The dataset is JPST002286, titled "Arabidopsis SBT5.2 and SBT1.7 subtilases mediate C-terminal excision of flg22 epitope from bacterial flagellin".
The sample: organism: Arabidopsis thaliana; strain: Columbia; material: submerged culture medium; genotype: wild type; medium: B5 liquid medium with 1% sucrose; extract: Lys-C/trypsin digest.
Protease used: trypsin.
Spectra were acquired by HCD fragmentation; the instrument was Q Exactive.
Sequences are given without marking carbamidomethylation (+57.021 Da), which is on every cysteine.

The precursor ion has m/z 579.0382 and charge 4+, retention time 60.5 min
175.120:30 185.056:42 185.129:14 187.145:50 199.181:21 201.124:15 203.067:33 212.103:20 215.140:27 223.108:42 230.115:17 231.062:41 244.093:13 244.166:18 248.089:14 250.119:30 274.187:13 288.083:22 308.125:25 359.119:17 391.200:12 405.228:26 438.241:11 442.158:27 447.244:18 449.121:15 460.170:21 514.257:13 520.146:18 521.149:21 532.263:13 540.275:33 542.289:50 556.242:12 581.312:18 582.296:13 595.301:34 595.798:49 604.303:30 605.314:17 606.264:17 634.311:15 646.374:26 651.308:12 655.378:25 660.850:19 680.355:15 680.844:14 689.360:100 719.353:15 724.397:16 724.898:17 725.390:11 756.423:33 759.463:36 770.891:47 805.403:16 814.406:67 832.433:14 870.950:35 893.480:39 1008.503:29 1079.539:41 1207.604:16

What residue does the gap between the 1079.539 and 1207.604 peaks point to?
The peaks are 128.065 apart, matching glutamine (Q) with residue mass 128.059.

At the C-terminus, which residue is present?
Arginine, R.

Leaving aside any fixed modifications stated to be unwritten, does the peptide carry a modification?
None.

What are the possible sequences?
{"DDQTLLSYGLQADHTIHMVR": "99%"}

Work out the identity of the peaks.
175.120: y1; 274.187: y2; 405.228: y3; 542.289: y4; 655.378: y5; 756.423: y6; 893.480: y7; 447.244: y7(2+); 1008.503: y8; 1079.539: y9; 540.275: y9(2+); 1207.604: y10; 604.303: y10(2+); 660.850: y11(2+); 689.360: y12(2+); 770.891: y13(2+); 514.257: y13(3+); 814.406: y14(2+); 870.950: y15(2+); 231.062: b2; 359.119: b3; 460.170: b4; 438.241: y7-18(2+); 595.301: y10-18(2+); 595.798: y10-17(2+); 680.355: y12-18(2+); 680.844: y12-17(2+); 805.403: y14-18(2+); 442.158: b4-18; 203.067: a2; 187.145: int. TL-28; 201.124: int. LS; 212.103: int. QT-18; 215.140: int. TL; 230.115: int. QT; 244.093: int. DQ; 308.125: int. SYG

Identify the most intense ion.
m/z 689.360 is due to y12(2+), that is, the last 12 residues (GLQADHTIHMVR), charge 2+.

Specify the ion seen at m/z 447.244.
m/z 447.244 = y7(2+); the last 7 residues (HTIHMVR), charge 2+.